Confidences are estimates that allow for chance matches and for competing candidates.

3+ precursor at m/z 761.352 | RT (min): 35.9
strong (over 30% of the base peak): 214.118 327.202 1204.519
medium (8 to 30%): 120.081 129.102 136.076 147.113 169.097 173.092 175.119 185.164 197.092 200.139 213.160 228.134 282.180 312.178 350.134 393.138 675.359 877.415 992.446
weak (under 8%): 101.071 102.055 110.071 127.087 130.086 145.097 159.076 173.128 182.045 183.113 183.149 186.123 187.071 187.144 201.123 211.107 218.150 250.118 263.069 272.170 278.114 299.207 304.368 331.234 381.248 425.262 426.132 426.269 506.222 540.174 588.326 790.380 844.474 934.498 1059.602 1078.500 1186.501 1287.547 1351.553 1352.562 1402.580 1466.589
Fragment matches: 175.119 [y1 +R], 312.178 [y2 +H], 425.262 [y3 +L], 588.326 [y4 +Y], 675.359 [y5 +S], 790.380 [y6 +D], 877.415 [y7 +S], 992.446 [y8 +D], 1204.519 [y10 +PD], 1351.553 [y11 +M[+15.9949]], 1466.589 [y12 +D], 214.118 [b2 +VN], 327.202 [b3 +I], 426.269 [b4 +V], 1186.501 [y10-18], 1402.580 [y12-64], 197.092 [b2-17], 186.123 [a2], 299.207 [a3], 185.164 [int(IV-28)], 200.139 [int(NI-28)], 213.160 [int(IV)], 228.134 [int(NI)], 250.118 [int(NY-28)], 263.069 [int(DM[+15.9949])], 278.114 [int(NY)], 393.138 [int(NYD)], 426.132 [int(YDM[+15.9949])], 506.222 [int(INYD)], 540.174 [int(NYDM[+15.9949])], 110.071 [imm. H], 136.076 [imm. Y], 1352.562 [y11+i]
Putative peptide: VNIVINYDM[+15.9949]PDDSDSYLHR
Certainty: 0.99
Other contenders: -
Share of listed intensity explained: 73% | Neutral mass: 2281.034 Da | Order not fixed by the main ion series: V1-N2, I5-Y7, P10-D11

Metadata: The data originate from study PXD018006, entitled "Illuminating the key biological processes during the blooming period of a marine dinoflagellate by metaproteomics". The sample derives from Prorocentrum donghaiense. Trypsin digestion, Strata-X C18 desalting, high-pH reversed-phase fractionation into 10 fractions, each analysed twice by nano-LC-MS/MS on a Q Exactive HF, data-dependent top-30 acquisition, label-free. Sample conditions: material: cells (field phytoplankton); setting: coastal sea, dinoflagellate bloom area; extract: tryptic peptides, high-pH reversed-phase fraction. The peptides result from digestion with trypsin. Fragmentation was carried out by HCD, with Q Exactive HF as the instrument.